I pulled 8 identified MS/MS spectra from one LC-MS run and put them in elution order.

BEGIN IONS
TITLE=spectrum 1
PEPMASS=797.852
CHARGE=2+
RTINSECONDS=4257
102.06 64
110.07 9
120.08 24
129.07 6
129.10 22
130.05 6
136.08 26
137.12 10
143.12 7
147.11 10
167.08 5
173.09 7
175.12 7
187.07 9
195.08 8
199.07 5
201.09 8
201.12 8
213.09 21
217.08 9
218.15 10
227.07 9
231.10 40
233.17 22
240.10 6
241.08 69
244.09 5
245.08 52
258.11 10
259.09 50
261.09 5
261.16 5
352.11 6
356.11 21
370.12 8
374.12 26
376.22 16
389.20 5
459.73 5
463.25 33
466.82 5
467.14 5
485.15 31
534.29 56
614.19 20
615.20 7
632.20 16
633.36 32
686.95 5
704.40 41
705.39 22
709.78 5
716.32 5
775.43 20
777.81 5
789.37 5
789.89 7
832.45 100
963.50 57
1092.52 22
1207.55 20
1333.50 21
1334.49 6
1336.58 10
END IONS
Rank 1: EEEDEMGAAVASGTAK (prob. 99%)
Peak identities: 147.11 = y1 | 218.15 = y2 | 376.22 = y4 | 463.25 = y5 | 534.29 = y6 | 633.36 = y7 | 704.40 = y8 | 775.43 = y9 | 832.45 = y10 | 963.50 = y11 | 1092.52 = y12 | 1207.55 = y13 | 259.09 = b2 | 632.20 = b5 | 129.10 = y1-18 | 201.12 = y2-17 | 241.08 = b2-18 | 370.12 = b3-18 | 485.15 = b4-18 | 614.19 = b5-18 | 102.06 = a1 | 231.10 = a2 | 129.07 = internal GA | 173.09 = internal TA | 217.08 = internal ED-28 | 227.07 = internal ED-18 | 245.08 = internal ED | 261.09 = internal EM | 356.11 = internal EED-18 | 374.12 = internal EED

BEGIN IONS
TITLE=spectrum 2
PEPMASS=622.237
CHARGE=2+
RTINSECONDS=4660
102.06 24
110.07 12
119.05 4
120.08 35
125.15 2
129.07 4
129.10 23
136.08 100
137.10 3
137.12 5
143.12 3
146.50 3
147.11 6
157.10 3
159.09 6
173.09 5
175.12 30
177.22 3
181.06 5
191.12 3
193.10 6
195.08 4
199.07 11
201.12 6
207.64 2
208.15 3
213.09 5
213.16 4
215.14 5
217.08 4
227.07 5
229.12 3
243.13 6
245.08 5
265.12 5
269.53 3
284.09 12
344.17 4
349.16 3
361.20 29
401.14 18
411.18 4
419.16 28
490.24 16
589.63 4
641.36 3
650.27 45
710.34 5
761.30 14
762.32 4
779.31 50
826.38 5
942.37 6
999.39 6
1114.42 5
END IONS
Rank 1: EN[Deamidated]GYEC[Carbamidomethyl]EWR (prob. 99%)
Peak identities: 175.12 = y1 | 361.20 = y2 | 490.24 = y3 | 650.27 = y4 | 779.31 = y5 | 942.37 = y6 | 999.39 = y7 | 1114.42 = y8 | 245.08 = b2 | 344.17 = y2-17 | 761.30 = y5-18 | 227.07 = b2-18 | 284.09 = b3-18 | 102.06 = a1 | 217.08 = a2 | 136.08 = Imm-Y | 159.09 = Imm-W

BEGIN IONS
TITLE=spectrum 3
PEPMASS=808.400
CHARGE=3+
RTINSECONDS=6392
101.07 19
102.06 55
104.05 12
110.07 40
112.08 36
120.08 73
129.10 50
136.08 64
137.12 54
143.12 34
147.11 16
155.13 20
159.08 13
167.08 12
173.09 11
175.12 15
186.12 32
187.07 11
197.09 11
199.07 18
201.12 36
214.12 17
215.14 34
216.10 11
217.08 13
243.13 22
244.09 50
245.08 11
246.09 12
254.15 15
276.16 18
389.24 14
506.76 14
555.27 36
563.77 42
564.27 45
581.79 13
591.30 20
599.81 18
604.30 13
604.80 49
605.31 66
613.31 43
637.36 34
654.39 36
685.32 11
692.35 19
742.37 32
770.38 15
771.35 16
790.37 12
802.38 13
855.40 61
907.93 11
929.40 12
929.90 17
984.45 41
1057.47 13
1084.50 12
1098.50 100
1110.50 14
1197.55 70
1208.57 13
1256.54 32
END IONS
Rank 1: [Carbamyl]-QKQVKDNENVVNEYSSELEK (prob. 99%)
Peak identities: 147.11 = y1 | 276.16 = y2 | 389.24 = y3 | 605.31 = y5 | 692.35 = y6 | 855.40 = y7 | 984.45 = y8 | 1098.50 = y9 | 1197.55 = y10 | 564.27 = b9(2+) | 129.10 = y1-18 | 1110.50 = b9-17 | 555.27 = b9-18(2+) | 604.80 = b10-18(2+) | 802.38 = parent-18(3+) | 101.07 = Imm-Q | 102.06 = Imm-E | 136.08 = Imm-Y

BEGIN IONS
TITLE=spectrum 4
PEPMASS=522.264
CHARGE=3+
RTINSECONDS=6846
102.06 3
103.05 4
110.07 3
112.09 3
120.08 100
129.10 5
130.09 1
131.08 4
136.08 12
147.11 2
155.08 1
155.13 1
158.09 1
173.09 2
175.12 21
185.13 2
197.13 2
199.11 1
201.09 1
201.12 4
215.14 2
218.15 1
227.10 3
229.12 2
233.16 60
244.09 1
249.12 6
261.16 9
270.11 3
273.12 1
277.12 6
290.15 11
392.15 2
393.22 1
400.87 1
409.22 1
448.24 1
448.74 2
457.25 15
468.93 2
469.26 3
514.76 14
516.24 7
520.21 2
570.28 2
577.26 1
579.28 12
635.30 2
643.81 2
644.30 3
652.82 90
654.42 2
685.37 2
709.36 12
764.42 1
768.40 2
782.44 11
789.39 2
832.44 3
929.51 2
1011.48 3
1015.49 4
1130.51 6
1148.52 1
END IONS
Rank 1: FIFEDQIRPQ[Deamidated]DR (prob. 99%)
Peak identities: 175.12 = y1 | 290.15 = y2 | 516.24 = y4 | 457.25 = y7(2+) | 514.76 = y8(2+) | 579.28 = y9(2+) | 652.82 = y10(2+) | 709.36 = y11(2+) | 261.16 = b2 | 158.09 = y1-17 | 273.12 = y2-17 | 768.40 = y6-17 | 448.24 = y7-18(2+) | 448.74 = y7-17(2+) | 1011.48 = y8-17 | 570.28 = y9-18(2+) | 643.81 = y10-18(2+) | 644.30 = y10-17(2+) | 233.16 = a2 | 199.11 = internal PQ[Deamidated]-28 | 227.10 = internal PQ[Deamidated] | 244.09 = internal DQ | 249.12 = internal FE-28 | 277.12 = internal FE | 392.15 = internal FED | 520.21 = internal FEDQ | 102.06 = Imm-E | 112.09 = Imm-R-17 | 120.08 = Imm-F

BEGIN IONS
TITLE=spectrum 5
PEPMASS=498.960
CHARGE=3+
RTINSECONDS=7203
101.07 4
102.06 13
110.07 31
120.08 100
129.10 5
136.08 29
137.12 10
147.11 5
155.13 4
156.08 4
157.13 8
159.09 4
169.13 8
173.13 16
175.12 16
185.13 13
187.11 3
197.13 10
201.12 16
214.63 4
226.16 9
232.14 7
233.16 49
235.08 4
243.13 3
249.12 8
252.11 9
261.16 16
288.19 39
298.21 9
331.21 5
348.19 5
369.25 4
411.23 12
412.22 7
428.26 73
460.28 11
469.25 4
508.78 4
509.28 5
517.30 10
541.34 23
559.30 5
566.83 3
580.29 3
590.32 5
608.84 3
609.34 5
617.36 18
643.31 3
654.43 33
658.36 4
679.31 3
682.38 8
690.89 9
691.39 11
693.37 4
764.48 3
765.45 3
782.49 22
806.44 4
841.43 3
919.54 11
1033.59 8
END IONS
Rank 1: IFTVN[Deamidated]HKLLPVGR (prob. 85%)
Peak identities: 175.12 = y1 | 232.14 = y2 | 331.21 = y3 | 428.26 = y4 | 214.63 = y4(2+) | 541.34 = y5 | 654.43 = y6 | 261.16 = b2 | 411.23 = y4-17 | 233.16 = a2 | 169.13 = internal PV-28 | 173.13 = internal TV-28 | 197.13 = internal PV | 201.12 = internal TV | 249.12 = internal FT | 348.19 = internal FTV | 110.07 = Imm-H | 120.08 = Imm-F

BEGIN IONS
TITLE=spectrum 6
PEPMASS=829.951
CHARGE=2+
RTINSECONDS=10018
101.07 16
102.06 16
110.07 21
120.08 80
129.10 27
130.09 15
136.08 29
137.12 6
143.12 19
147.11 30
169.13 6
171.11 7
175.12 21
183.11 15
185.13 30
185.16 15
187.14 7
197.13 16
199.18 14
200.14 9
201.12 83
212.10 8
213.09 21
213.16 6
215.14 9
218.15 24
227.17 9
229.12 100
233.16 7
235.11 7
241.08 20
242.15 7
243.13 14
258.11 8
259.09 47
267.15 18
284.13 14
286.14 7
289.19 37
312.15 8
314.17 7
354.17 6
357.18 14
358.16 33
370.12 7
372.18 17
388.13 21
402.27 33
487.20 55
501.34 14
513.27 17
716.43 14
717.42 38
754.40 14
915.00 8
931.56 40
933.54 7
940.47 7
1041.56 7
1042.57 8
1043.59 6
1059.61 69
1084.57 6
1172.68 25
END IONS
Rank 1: VEEEIQTLSQ[Deamidated]VLAAK (prob. 99%)
Peak identities: 147.11 = y1 | 218.15 = y2 | 289.19 = y3 | 402.27 = y4 | 501.34 = y5 | 717.42 = y7 | 1059.61 = y10 | 1172.68 = y11 | 229.12 = b2 | 358.16 = b3 | 487.20 = b4 | 129.10 = y1-18 | 130.09 = y1-17 | 200.14 = y2-18 | 1042.57 = y10-17 | 201.12 = a2 | 185.13 = internal LA | 185.16 = internal VL-28 | 187.14 = internal TL-28 | 197.13 = internal TL-18 | 213.16 = internal VL | 215.14 = internal TL | 241.08 = internal EE-18 | 242.15 = internal IQ | 243.13 = internal EI | 259.09 = internal EE | 354.17 = internal EEI-18 | 370.12 = internal EEE-18 | 372.18 = internal EEI | 388.13 = internal EEE | 101.07 = Imm-Q | 102.06 = Imm-E

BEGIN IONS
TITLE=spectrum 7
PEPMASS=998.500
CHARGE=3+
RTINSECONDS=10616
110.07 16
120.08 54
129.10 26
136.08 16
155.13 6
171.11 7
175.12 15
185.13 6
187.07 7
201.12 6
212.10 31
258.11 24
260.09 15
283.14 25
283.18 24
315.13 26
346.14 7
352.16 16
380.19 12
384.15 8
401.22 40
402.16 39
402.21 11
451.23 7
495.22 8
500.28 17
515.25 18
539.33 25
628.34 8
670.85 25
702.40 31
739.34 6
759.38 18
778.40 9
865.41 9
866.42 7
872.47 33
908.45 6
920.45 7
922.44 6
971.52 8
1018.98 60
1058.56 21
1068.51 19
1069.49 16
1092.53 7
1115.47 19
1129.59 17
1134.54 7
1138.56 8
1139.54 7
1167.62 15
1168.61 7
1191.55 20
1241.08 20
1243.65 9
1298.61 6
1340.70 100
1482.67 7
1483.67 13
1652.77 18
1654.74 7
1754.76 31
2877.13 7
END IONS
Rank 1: VAPPNADLEQGFQEGVPNASVIMQVPER via the M+1 peak (prob. 85%)
Peak identities: 175.12 = y1 | 401.22 = y3 | 500.28 = y4 | 628.34 = y5 | 759.38 = y6 | 380.19 = y6(2+) | 872.47 = y7 | 971.52 = y8 | 1058.56 = y9 | 1129.59 = y10 | 1243.65 = y11 | 1340.70 = y12 | 670.85 = y12(2+) | 171.11 = b2 | 778.40 = b8 | 1092.53 = b11 | 1652.77 = b16 | 283.14 = internal PNA | 315.13 = internal EQG | 495.22 = internal PPNAD | 120.08 = Imm-F

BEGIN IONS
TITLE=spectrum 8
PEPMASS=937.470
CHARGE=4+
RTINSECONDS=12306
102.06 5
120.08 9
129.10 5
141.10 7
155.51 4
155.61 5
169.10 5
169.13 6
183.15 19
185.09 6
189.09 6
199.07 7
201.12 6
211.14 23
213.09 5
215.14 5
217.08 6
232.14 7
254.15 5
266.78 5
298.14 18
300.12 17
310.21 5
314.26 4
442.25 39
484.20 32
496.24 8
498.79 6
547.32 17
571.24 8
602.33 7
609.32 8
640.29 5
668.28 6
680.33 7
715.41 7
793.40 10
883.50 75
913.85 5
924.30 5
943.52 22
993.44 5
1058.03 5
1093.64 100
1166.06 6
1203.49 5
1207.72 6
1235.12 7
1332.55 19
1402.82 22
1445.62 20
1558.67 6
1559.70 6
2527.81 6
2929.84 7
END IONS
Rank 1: VSEPGTSSQQSDEILSESPSPSDPVLPLPALIQEGR (prob. 90%)
Peak identities: 232.14 = y2 | 602.33 = y5 | 715.41 = y6 | 883.50 = y8 | 442.25 = y8(2+) | 498.79 = y9(2+) | 1093.64 = y10 | 547.32 = y10(2+) | 1402.82 = y13 | 943.52 = y18(2+) | 1203.49 = b12 | 1332.55 = b13 | 1445.62 = b14 | 169.10 = b2-18 | 298.14 = b3-18 | 640.29 = b7-18 | 183.15 = internal LP-28 | 185.09 = internal SP | 189.09 = internal TS | 199.07 = internal SE-18 | 201.12 = internal LS | 211.14 = internal LP | 213.09 = internal DP | 217.08 = internal SE | 300.12 = internal PSD | 310.21 = internal PVL | 484.20 = internal PSPSD | 496.24 = internal PSDPV | 609.32 = internal PSDPVL | 102.06 = Imm-E

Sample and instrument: The specimen is from Homo sapiens. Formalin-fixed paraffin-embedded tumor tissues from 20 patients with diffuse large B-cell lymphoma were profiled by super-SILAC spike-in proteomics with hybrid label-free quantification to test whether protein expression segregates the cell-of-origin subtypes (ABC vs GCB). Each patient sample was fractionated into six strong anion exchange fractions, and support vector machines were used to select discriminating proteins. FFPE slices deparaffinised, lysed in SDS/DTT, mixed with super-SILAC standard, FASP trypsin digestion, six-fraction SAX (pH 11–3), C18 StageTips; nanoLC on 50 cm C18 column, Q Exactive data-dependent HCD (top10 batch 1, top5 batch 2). Sample details: material: formalin-fixed paraffin-embedded tumor tissue; clinical group: diffuse large B-cell lymphoma; mixed: patient tumor and super-SILAC cell line standard; extract: tryptic peptides, strong anion exchange fractionation. Peptides were generated by digestion with trypsin. Fragmented using HCD.